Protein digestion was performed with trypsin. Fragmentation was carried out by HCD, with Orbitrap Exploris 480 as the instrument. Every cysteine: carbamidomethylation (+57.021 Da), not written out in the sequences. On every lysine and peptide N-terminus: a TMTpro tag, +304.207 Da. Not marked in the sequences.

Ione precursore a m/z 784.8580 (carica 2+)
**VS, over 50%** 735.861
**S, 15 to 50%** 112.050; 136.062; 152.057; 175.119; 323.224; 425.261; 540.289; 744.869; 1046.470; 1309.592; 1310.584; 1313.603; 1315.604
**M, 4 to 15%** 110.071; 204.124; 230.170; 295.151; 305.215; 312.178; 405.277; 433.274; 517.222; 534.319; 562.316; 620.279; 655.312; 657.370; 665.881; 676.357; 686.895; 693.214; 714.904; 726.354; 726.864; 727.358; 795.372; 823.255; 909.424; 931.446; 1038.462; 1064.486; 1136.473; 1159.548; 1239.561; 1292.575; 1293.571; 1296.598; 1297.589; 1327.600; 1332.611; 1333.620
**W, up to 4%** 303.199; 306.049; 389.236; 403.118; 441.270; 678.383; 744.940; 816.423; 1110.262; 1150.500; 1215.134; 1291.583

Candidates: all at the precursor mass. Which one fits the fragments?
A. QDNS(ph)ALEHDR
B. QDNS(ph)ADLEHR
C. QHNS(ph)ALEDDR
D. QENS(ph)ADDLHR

The answer is D. In terms of matched b and y ions, the counts are 2 for A, 3 for B, 2 for C and 9 for D.

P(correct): 99%
Ions assigned: {"110.071": "imm. H", "175.119": "y1", "295.151": "y2-NH3", "305.215": "cleaved tag", "312.178": "y2", "405.277": "a1", "425.261": "y3", "433.274": "b1", "534.319": "a2", "540.289": "y4", "562.316": "b2", "655.312": "y5", "676.357": "b3", "726.354": "y6", "735.861": "prec-H3PO4^2", "795.372": "y7-H3PO4", "816.423": "b5-H3PO4", "909.424": "y8-H3PO4", "931.446": "b6-H3PO4", "1038.462": "y9-H3PO4", "1046.470": "b7-H3PO4", "1159.548": "b8-H3PO4"}